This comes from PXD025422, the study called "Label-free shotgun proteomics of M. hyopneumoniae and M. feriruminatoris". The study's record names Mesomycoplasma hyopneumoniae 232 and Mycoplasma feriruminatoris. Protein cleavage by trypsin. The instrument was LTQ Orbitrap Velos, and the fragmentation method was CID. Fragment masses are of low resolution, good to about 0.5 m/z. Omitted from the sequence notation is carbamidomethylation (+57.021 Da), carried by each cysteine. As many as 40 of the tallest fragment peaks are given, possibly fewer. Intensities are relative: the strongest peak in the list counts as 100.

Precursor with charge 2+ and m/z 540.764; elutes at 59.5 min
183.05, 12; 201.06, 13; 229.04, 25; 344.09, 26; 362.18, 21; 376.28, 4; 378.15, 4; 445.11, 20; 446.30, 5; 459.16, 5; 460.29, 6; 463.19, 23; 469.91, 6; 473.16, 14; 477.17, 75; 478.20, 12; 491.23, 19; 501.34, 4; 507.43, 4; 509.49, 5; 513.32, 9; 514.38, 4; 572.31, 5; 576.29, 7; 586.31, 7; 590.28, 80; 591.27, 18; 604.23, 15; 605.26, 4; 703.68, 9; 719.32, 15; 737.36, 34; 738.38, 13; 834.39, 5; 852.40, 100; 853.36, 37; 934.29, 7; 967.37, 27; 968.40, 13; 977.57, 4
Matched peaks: 201.06 [a2] | 229.04 [b2] | 344.09 [b3] | 362.18 [y3] | 459.16 [y4-H2O] | 460.29 [y4-NH3] | 463.19 [a4] | 473.16 [b4-H2O] | 477.17 [y4] | 478.20 [y4 iso1] | 491.23 [b4] | 572.31 [y5-H2O] | 576.29 [a5] | 586.31 [b5-H2O] | 590.28 [y5] | 591.27 [y5 iso1] | 604.23 [b5] | 605.26 [b5 iso1] | 719.32 [b6] | 737.36 [y6] | 738.38 [y6 iso1] | 834.39 [y7-H2O] | 852.40 [y7] | 853.36 [y7 iso1] | 934.29 [b8] | 967.37 [y8] | 968.40 [y8 iso1]
Proposed peptide: LDDFLDSQK (confident)
Mods: none
Chemical formula: C47H73N11O18
Share of listed intensity explained: 87%
Protein match: DUF1410 domain-containing protein (mhp446, Q600K9)
Location: 1018-1026
Observed mass: 1079.513 Da
Order not fixed by the main ion series: S7-Q8